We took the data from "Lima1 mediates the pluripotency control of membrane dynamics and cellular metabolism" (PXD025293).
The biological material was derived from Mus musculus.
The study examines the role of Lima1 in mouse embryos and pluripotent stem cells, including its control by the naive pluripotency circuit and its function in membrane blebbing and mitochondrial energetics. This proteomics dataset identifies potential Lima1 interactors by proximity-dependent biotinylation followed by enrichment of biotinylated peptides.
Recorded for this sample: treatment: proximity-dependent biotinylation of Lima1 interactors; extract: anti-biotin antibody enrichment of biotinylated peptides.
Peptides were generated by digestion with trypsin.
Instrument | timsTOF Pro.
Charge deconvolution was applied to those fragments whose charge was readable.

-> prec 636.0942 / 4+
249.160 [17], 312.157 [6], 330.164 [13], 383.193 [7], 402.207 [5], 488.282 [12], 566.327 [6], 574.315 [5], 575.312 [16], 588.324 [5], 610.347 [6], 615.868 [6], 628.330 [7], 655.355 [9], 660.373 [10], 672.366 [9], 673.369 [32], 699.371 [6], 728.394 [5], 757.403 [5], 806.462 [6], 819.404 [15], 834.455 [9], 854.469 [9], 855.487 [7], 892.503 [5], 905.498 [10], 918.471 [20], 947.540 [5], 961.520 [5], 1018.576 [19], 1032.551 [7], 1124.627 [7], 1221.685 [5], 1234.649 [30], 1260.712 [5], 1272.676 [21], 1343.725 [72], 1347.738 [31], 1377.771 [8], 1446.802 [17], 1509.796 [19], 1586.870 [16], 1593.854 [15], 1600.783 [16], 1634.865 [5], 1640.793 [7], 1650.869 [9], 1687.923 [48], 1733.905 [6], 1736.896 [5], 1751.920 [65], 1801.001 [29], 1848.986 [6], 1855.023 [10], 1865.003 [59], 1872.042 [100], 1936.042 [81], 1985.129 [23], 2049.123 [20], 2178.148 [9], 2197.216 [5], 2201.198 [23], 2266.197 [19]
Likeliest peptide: YISEIAITTRPHQIVM(+15.99)PSAIER
Reliability: 99%
Chemical formula: C112H185N31O34S | Calculated mass: 2540.3421 Da | Protein match: Ubiquitin carboxyl-terminal hydrolase 9X (Usp9x, P70398) | Protein positions: 1968-1989 | Protein's organism: Mus musculus | Measured neutral mass: 2540.348 Da | Order not fixed by the main ion series: Y1-S3, T9-I14, A19-R22
Matched peaks:
249.160,a2
312.157,int ISE-H2O
330.164,int ISE
488.282,y4
575.312,y5
672.366,y6
819.404,y7
854.469,y8-CH4SO
918.471,y8
1586.870,y14-CH4SO
1650.869,y14
1687.923,y15-CH4SO
1733.905,y15-H2O
1751.920,y15
1801.001,y16-CH4SO
1865.003,y16
1872.042,y17-CH4SO
1936.042,y17
1985.129,y18-CH4SO
2049.123,y18
2178.148,y19
2201.198,y20-CH4SO